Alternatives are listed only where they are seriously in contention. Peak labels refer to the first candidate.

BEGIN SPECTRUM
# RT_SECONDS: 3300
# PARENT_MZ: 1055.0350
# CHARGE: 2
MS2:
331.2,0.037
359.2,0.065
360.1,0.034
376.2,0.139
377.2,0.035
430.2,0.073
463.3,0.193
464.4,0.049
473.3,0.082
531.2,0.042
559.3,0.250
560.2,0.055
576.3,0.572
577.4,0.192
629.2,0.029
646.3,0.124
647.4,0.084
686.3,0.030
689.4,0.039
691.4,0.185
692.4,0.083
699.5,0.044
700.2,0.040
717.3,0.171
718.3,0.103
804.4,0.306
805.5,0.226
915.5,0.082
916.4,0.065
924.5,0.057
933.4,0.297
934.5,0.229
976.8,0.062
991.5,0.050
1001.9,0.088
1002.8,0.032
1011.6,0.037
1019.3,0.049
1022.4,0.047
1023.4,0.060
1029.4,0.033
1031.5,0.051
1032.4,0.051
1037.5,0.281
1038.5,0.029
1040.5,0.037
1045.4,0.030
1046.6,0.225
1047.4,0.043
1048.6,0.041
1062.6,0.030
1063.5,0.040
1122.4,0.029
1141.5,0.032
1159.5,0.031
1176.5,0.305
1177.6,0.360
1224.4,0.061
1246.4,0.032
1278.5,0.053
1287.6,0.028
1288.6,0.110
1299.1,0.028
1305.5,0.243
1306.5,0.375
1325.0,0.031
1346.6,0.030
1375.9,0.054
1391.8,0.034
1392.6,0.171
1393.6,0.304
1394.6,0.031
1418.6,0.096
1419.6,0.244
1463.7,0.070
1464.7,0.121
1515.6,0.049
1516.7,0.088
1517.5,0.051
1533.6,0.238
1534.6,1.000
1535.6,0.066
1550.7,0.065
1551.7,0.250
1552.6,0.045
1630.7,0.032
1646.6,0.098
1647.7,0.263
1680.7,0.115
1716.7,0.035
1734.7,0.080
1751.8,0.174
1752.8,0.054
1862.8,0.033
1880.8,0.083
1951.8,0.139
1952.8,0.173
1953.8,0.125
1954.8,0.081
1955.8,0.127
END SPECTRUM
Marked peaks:
y1	376.2
y2	463.3
y3	576.3
y4	691.4
y5	804.4
y6	933.4
y7	1062.6
y8	1176.5
y10	1392.6
y11	1463.7
y12	1550.7
b2	430.2
b3	559.3
b4	646.3
b5	717.3
b8	1047.4
b10	1305.5
b11	1418.6
b12	1533.6
b13	1646.6
y9-NH3	1288.6
b8-H2O	1029.4
b12-H2O	1515.6
b12-NH3	1516.7
b14-NH3	1716.7
a1	331.2
a3	531.2
a5	689.4
y6-H2O or b7-H2O	915.5
y1 isotope	377.2
y2 isotope	464.4
b3 isotope	560.2
y3 isotope	577.4
y4 isotope	692.4
b5 isotope	718.3
b12-NH3 isotope	1517.5
ID: (tmt)-EAESASENEEIDISK(tmt) - 99%
Modifications: a TMT 6/10/11-plex tag on the N-terminus and a TMT 6/10/11-plex tag on K15
Molecular formula: C82[13C]8H147N19[15N]2O36
Theoretical neutral mass: 2108.0527 Da
Mass error: +1.3 ppm
Intensity explained: 41%
Bonds covered: 12 of 14
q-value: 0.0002
Protein: Protein furry homolog-like (FRYL, O94915)
Location: 2881-2895
Organism: Homo sapiens
Neutral mass: 2108.055 Da
Order not fixed by the main ion series: E1-A2, S6-E7

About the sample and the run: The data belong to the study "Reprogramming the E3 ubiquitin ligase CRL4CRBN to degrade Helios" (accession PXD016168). Sample from Homo sapiens. For digestion, trypsin was used. Measured on Orbitrap Fusion Lumos (CID). Low-resolution MS/MS; allow 0.5 m/z on fragment masses.